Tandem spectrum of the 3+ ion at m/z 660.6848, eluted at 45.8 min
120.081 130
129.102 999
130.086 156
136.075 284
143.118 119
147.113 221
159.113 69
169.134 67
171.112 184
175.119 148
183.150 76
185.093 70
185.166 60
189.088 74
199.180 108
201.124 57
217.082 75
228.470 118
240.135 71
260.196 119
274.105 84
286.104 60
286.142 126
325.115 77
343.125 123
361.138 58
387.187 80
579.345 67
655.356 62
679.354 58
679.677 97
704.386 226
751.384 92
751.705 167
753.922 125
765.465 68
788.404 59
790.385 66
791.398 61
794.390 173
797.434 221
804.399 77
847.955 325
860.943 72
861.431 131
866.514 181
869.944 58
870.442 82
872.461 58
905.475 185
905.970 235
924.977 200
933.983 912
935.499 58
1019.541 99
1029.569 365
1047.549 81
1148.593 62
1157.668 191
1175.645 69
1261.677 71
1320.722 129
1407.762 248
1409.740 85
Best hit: IGDTSVSYKYTSRYVLK [99%]
Elemental formula: C90H142N22O28 | Explained intensity: 68% | Bonds covered: 13 of 16 | From protein: Lamin-B1 (LMNB1, P20700) | Residues: 475-491 | Neutral mass: 1979.033 Da | Residues whose order the peaks leave open: S12-V15
Assigned peaks: y(1)-H2O at 129.102, y(16)²⁺ at 933.983, y(8) at 1029.569, y(14)²⁺ at 847.955, Imm-Y at 136.075, y(11) at 1407.762, y(15)²⁺+i at 905.970, y(11)²⁺ at 704.386, y(13)²⁺ at 797.434, y(1) at 147.113, y(16)-H2O²⁺ at 924.977, y(9) at 1157.668, y(15)²⁺ at 905.475, b(2) at 171.112, y(7) at 866.514, y(1)-NH3 at 130.086, y(10) at 1320.722, b(3) at 286.142, y(12)²⁺ at 753.922, a(2) at 143.118, y(2) at 260.196, int GDT at 274.105, b(4) at 387.187, int DT at 217.082, int TS at 189.088, b(15)²⁺ at 860.943, y(6) at 765.465, y(9)²⁺ at 579.345, int GDTS at 361.138

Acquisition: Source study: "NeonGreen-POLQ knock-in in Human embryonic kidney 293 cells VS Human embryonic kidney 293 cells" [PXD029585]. Organism(s): Homo sapiens. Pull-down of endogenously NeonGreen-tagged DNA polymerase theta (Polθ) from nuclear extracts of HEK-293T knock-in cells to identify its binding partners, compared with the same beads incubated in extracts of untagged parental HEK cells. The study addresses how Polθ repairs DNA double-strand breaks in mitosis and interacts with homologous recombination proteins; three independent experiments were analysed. The sample: strain: HEK-293T; material: nuclear extract; extract: mNeonGreen-Trap immunoprecipitation. Digested with trypsin. Measured on Orbitrap Exploris 480 (HCD).